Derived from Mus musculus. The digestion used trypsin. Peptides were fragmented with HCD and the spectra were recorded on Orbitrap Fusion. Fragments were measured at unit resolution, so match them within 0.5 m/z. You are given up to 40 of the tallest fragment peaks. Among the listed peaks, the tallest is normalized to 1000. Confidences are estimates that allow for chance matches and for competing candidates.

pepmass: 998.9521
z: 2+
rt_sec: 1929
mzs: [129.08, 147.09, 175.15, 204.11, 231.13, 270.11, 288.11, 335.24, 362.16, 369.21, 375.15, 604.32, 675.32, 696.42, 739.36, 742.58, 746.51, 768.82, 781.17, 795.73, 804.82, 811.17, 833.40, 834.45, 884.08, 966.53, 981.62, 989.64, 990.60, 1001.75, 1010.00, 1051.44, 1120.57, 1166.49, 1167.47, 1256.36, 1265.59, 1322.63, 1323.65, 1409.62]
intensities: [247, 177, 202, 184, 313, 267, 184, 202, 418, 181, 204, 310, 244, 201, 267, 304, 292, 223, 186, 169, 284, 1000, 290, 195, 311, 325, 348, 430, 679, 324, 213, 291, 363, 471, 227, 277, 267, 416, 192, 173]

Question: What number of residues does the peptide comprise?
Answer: 20 residues.

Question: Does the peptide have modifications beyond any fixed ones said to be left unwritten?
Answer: No, none to report.

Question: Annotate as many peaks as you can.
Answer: 604.32 = y5, 675.32 = y6, 746.51 = y7, 833.40 = y8, 1051.44 = y10, 1166.49 = y11, 1265.59 = y12, 1409.62 = y14, 288.11 = b3, 1322.63 = b14, 696.42 = y14-H2O^2, 270.11 = b3-H2O, 369.21 = b4-H2O, 147.09 = a2, 175.15 = b2 or y1, 989.64 = p-H2O^2, 834.45 = y8+i, 1167.47 = y11+i, 1323.65 = b14+i

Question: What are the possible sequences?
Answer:
- SSIVSNGSVDSMSAAGQDER, near certain

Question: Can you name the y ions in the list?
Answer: y5, y6, y7, y8, y10, y11, y12 and y14.